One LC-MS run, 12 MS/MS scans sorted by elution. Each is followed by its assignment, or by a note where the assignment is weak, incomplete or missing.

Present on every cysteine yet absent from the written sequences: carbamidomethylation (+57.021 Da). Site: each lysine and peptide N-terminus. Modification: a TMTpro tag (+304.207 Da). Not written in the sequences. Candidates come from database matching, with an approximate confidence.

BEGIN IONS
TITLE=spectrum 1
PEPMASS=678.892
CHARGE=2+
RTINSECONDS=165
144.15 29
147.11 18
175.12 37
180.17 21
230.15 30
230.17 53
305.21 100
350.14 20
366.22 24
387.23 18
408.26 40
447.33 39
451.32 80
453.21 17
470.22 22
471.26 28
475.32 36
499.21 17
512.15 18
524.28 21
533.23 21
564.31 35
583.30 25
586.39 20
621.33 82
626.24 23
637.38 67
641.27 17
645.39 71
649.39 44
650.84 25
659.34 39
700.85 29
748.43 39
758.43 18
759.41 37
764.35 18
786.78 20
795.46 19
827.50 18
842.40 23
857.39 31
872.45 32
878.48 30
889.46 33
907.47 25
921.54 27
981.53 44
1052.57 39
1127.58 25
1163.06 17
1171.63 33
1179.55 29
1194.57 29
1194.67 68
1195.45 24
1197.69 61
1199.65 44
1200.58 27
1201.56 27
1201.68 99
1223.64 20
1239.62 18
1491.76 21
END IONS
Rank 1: MQGVGEK - 30%; other - 70%
Observed mass: 1355.769 Da
Fragment matches: {"y(1)": 451.32, "y(3)": 637.38, "y(6)": 921.54, "b(2)": 564.31, "b(3)": 621.33, "b(5)-H2O": 759.41, "a(1)": 408.26, "tag ion": 305.21}

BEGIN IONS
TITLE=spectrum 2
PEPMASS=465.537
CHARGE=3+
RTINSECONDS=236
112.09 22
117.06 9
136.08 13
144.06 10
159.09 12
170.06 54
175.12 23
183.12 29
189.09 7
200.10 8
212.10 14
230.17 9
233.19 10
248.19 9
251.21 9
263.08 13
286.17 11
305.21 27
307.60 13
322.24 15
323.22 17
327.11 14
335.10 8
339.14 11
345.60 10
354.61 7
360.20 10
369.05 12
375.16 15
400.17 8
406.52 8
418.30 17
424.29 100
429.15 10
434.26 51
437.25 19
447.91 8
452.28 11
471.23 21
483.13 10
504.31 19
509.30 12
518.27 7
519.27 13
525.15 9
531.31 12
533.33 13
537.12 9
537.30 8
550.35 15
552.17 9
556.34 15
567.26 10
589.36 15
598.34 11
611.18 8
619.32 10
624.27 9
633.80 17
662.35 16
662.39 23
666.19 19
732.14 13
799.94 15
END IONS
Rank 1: no reliable match
Observed mass: 1393.589 Da

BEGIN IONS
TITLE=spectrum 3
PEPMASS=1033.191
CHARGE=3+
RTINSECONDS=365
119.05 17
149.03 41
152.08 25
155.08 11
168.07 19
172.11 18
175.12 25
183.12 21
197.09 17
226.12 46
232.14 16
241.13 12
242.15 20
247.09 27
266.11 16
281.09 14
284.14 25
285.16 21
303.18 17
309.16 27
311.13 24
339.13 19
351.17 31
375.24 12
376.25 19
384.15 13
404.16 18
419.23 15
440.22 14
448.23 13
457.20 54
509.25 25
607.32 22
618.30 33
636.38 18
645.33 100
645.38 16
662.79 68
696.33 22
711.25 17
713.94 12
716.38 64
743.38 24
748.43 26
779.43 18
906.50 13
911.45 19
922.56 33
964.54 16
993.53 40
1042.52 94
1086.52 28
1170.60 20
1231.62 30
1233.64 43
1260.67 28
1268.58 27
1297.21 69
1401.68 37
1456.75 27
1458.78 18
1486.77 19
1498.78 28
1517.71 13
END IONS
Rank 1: APATFNSPGNPQLPGSSQPAASAPSSAAGR - 90%
Formula: C126[13C]7H210N38[15N]2O45; Monoisotopic mass: 3096.5549 Da; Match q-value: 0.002; Observed mass: 3096.551 Da
Fragment matches: {"y(1)": 175.12, "y(2)": 232.14, "y(3)": 303.18, "y(7)": 645.33, "y(8)": 716.38, "y(12)": 1042.52, "y(13)": 1170.60, "y(16)": 1401.68, "b(1)": 376.25, "b(4)": 645.38, "b(6)": 906.50, "b(7)": 993.53, "b(12)": 1486.77, "y(3)-H2O": 285.16, "PGSSQ internal": 457.20}

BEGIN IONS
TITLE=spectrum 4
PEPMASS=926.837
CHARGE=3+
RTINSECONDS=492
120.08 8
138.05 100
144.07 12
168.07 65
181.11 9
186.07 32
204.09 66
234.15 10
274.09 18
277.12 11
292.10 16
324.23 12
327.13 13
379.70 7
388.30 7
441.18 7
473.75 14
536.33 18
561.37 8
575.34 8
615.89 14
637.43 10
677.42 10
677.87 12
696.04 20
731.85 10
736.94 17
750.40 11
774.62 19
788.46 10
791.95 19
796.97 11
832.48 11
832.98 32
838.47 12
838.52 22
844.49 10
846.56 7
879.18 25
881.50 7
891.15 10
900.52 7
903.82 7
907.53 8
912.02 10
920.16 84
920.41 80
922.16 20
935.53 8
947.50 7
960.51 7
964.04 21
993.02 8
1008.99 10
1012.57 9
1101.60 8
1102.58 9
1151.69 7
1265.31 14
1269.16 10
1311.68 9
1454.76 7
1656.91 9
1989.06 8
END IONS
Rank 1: no confident match
Observed mass: 2777.489 Da

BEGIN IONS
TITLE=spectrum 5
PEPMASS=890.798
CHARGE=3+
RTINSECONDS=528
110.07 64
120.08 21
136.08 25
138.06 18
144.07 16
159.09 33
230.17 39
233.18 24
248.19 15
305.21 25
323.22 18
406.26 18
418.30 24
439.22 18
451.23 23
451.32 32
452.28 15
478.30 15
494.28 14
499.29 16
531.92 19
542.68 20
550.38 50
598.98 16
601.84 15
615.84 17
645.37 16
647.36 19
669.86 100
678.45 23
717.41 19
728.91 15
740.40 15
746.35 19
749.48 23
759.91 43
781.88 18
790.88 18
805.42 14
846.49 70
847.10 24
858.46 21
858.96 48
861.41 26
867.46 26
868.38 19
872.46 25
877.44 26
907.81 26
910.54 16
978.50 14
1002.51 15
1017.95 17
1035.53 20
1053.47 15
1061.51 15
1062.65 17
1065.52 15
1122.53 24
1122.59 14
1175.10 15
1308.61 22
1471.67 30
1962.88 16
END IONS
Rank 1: ESPVCTSGWYHLAEAQVK - 99%
Formula: C107[13C]14H186N26[15N]4O35S; Monoisotopic mass: 2669.3769 Da; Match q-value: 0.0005; Observed mass: 2669.372 Da
Fragment matches: {"y(1)": 451.32, "y(2)": 550.38, "y(3)": 678.45, "y(4)": 749.48, "y(7)": 1062.65, "b(4)": 717.41, "b(5)": 877.44, "b(6)": 978.50, "b(7)": 1065.52, "b(8)": 1122.53, "b(9)": 1308.61, "b(10)": 1471.67, "b(12)^2+": 861.41, "a(1)": 406.26, "HLAE internal": 451.23, "imm(H)": 110.07, "imm(Y)": 136.08, "imm(W)": 159.09, "tag ion": 305.21}

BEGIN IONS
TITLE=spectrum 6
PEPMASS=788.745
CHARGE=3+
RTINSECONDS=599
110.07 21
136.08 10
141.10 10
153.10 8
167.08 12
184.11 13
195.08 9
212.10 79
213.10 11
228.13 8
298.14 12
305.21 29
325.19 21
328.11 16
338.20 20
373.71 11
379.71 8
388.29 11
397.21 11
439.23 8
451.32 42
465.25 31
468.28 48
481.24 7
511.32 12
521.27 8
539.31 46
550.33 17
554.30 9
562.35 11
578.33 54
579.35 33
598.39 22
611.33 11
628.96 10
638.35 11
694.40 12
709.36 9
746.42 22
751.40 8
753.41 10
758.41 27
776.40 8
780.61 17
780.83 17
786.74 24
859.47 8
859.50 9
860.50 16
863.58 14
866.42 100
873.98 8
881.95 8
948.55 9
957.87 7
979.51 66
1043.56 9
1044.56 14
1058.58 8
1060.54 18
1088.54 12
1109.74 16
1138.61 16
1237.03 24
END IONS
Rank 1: not identified
Observed mass: 2363.213 Da

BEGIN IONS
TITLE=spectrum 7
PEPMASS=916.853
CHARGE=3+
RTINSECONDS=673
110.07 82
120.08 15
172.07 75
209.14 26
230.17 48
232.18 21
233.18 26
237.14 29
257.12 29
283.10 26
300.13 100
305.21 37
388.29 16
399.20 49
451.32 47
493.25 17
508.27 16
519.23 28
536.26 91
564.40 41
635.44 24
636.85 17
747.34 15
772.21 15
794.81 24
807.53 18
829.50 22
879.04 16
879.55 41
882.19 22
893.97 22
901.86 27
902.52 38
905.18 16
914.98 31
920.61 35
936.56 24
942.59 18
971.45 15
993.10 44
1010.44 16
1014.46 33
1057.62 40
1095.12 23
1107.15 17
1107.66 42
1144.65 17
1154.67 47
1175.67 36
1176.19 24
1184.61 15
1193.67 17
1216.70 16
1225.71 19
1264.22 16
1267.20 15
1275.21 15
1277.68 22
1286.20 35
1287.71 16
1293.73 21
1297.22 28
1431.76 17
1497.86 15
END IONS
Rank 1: none found
Observed mass: 2747.537 Da

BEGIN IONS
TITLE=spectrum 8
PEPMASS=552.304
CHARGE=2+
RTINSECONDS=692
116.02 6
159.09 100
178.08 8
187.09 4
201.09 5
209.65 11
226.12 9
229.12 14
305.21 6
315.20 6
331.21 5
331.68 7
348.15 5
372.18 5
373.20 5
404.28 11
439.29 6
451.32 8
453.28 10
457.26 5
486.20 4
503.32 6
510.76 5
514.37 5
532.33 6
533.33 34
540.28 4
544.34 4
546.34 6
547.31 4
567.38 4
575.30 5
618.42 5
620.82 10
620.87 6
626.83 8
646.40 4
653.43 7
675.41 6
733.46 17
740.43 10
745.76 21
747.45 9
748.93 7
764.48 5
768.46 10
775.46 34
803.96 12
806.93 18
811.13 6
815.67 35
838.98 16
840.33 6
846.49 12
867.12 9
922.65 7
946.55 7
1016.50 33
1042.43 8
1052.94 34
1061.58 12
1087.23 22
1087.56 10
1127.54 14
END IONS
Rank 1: not identified
Observed mass: 1102.593 Da

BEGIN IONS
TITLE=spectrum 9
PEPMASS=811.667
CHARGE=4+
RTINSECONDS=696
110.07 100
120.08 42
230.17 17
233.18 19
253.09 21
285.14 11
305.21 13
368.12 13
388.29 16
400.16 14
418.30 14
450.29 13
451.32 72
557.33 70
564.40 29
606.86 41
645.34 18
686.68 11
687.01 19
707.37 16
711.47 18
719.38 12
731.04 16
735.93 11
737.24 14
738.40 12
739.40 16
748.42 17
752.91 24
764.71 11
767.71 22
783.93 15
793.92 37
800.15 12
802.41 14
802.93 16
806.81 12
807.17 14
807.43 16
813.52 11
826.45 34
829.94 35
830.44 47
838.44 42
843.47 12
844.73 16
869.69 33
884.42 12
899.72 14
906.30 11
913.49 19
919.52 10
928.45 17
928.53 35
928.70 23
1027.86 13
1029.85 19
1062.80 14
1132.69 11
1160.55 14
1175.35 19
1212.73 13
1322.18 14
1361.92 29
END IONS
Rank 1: unknown
Observed mass: 3242.639 Da

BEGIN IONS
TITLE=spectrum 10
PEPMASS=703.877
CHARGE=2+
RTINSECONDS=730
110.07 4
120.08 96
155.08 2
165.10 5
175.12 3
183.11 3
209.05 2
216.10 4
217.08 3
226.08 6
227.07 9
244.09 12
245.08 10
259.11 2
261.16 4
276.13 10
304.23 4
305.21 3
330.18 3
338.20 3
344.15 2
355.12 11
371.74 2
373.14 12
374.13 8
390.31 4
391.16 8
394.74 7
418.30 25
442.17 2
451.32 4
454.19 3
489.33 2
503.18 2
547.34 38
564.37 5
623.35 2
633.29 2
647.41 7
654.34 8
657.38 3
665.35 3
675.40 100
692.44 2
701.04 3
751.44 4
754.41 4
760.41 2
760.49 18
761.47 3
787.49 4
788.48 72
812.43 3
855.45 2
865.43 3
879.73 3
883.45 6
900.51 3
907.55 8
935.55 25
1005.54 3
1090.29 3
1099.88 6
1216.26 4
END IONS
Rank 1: not identified
Observed mass: 1405.739 Da

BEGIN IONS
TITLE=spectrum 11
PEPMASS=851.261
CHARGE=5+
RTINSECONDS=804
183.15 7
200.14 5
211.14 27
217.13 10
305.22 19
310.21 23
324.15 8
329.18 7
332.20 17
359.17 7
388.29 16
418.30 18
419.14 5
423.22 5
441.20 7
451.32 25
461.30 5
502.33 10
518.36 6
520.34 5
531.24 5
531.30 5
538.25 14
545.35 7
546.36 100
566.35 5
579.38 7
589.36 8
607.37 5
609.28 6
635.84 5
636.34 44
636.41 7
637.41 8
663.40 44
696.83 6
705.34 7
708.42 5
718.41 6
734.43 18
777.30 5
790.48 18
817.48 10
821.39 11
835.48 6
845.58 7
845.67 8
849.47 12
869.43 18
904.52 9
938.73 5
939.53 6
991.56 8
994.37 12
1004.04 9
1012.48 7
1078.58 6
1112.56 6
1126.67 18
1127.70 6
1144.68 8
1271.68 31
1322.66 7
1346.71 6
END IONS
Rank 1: unidentified
Observed mass: 4251.269 Da

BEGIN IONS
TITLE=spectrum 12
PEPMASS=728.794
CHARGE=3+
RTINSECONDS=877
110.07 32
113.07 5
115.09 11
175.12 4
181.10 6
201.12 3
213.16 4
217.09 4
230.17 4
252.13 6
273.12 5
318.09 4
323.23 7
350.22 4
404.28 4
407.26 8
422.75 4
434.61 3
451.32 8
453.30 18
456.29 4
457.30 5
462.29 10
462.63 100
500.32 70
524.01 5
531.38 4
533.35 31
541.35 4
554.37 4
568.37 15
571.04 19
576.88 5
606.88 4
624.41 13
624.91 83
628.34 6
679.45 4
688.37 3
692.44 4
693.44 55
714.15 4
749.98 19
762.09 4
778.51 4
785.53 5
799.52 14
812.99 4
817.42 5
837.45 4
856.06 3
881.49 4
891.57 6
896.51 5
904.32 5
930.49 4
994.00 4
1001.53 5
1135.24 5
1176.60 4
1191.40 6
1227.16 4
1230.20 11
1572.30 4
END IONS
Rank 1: no peptide assigned
Observed mass: 2183.360 Da

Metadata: The biological material was derived from Homo sapiens. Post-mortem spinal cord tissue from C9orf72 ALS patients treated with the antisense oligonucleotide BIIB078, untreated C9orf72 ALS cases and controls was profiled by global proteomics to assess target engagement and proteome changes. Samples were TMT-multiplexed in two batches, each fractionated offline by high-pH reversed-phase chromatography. Recorded for this sample: run type: fraction series; material: spinal cord tissue; extract: high-pH reversed-phase peptide fraction; fraction: 86. Protease: trypsin. Mass spectrometer Orbitrap Astral, fragmentation HCD.